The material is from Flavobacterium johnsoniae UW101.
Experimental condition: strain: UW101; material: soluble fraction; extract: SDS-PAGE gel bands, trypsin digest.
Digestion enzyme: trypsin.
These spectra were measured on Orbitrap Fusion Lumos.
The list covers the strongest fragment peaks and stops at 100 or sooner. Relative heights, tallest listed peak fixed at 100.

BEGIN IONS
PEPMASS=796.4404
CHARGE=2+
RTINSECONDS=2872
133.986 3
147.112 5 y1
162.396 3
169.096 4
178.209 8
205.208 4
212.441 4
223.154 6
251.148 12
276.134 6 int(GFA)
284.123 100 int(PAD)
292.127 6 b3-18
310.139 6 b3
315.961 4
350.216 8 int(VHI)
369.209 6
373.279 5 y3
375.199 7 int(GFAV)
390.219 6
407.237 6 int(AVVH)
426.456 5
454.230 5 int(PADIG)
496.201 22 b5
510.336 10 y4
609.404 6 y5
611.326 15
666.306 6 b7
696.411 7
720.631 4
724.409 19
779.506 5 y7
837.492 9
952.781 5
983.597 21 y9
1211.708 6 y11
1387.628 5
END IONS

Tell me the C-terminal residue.
That is lysine (K).

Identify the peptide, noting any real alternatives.
(-17.03)-QTPADIGFAVVHILK (99%)

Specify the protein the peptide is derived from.
Uncharacterized protein (Fjoh_4696, A5FAS7), residues 81 to 95.

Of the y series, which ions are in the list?
y1, y3, y4, y5, y7, y9 and y11.

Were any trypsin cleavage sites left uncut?
None present.

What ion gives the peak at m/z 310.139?
m/z 310.139 is labelled b3, which refers to the first 3 residues (QTP), charge 1+.